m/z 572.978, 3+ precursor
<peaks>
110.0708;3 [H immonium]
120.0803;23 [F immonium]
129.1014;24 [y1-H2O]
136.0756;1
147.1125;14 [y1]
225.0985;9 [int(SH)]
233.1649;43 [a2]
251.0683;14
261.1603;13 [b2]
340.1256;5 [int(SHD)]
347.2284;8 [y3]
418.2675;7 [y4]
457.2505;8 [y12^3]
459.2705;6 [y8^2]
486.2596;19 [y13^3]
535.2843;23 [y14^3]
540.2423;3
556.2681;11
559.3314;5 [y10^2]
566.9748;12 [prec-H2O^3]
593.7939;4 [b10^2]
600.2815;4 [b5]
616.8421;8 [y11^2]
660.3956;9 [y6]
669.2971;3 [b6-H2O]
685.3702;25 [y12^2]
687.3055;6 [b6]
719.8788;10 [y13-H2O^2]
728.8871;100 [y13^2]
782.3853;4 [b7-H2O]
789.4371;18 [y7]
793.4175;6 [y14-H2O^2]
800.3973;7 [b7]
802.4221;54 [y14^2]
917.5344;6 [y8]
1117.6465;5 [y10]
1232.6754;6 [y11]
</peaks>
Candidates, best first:
* LFSHDSLKEELASLK (more likely than not, 80%)
* LFSHDSLKEELASIK (less likely, 20%)
Observed mass: 1715.912 Da

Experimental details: Sampled organism(s): Heligmosomoides polygyrus bakeri. The sample: material: excretory-secretory products; time: L4 stage (6 days post infection). Digested with trypsin. The instrument was LTQ Orbitrap Elite.